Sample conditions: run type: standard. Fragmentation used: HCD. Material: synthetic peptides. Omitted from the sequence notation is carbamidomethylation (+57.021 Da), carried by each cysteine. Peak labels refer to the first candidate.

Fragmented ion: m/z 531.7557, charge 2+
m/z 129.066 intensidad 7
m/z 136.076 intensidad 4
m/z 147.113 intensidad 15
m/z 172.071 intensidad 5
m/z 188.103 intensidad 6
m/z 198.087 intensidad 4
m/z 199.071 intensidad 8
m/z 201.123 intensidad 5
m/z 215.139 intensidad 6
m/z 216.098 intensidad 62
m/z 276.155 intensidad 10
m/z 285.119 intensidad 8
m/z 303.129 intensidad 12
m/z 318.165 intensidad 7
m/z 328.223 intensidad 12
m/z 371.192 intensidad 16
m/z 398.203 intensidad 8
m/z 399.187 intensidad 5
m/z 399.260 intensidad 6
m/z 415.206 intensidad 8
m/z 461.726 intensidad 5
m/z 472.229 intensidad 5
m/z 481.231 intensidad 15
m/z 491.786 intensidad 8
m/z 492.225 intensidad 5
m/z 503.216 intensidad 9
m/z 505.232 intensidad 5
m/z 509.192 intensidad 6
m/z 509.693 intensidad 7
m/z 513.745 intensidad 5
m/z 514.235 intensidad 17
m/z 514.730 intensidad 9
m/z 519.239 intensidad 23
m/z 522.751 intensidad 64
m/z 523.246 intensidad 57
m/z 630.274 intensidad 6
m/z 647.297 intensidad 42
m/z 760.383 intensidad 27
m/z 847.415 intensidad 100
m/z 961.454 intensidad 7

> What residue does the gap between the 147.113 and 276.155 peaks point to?
The interval measures 129.042 and matches glutamate (E), residue mass 129.043.

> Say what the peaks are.
147.11 (y1+); 276.16 (y2+); 519.24 (y4+); 647.30 (y5+); 760.38 (y6+); 847.42 (y7+); 961.45 (y8+); 481.23 (y8++); 216.10 (b2+); 303.13 (b3+); 630.27 (y5-NH3+); 415.21 (y7-H2O++); 472.23 (y8-H2O++); 198.09 (b2-H2O+); 199.07 (b2-NH3+); 285.12 (b3-H2O+); 398.20 (b4-H2O+); 399.19 (b4-NH3+); 188.10 (a2+); 522.75 (precursor-H2O++); 523.25 (precursor-NH3++); 201.12 (internal SL)

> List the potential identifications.
TNSLQNEEK
Posterior probability: 0.99